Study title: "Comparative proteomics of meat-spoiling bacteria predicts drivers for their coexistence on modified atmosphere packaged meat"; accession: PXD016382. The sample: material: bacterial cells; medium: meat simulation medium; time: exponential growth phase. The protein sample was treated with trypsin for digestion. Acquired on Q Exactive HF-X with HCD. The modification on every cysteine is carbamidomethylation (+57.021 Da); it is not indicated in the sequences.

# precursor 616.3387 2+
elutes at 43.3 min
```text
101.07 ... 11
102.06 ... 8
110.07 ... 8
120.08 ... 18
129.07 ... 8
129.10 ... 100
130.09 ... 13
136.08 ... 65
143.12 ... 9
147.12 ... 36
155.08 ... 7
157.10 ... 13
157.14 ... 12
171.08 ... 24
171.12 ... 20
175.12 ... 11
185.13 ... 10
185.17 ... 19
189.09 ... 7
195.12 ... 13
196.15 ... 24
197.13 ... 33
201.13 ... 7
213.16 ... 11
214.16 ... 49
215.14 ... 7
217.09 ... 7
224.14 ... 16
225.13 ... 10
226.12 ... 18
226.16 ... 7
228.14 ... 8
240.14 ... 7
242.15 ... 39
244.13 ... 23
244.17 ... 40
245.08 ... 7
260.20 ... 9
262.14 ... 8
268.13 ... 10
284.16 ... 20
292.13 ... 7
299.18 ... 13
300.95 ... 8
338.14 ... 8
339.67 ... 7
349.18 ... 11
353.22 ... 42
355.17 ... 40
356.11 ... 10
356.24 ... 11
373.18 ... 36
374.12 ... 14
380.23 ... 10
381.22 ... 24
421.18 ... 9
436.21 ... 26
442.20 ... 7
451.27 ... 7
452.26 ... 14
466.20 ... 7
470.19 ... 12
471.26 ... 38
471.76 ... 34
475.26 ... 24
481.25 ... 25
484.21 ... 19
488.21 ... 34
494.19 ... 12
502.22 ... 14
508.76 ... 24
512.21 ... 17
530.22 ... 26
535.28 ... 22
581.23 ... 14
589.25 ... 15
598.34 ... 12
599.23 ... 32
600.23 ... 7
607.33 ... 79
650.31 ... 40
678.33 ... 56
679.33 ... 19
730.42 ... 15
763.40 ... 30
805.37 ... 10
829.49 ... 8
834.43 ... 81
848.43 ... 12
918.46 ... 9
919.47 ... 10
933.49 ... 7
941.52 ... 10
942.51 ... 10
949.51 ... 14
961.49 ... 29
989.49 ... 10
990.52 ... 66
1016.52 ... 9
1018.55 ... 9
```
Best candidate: QLGVAIDVSSDK (confident)
Formula: C52H90N14O20; Intensity explained: 37%; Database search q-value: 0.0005; From protein: 3-phosphoshikimate 1-carboxyvinyltransferase (aroA, A0A2X0RXE0); Residues: 57-68; Organism: Brochothrix thermosphacta; Observed mass: 1230.663 Da
Fragment assignments: [(101.07, "a1+"), (129.10, "y1-H2O+"), (130.09, "y1-NH3+"), (147.12, "y1+"), (214.16, "a2+"), (224.14, "b2-H2O+"), (225.13, "b2-NH3+"), (228.14, "int GVA"), (242.15, "b2+"), (244.13, "y2-H2O+"), (262.14, "y2+"), (299.18, "b3+"), (349.18, "y3+"), (380.23, "b4-H2O+"), (381.22, "b4-NH3+"), (436.21, "y4+"), (451.27, "b5-H2O+"), (452.26, "b5-NH3+"), (535.28, "y5+"), (607.33, "prec-H2O++"), (650.31, "y6+"), (763.40, "y7+"), (834.43, "y8+"), (990.52, "y10+")]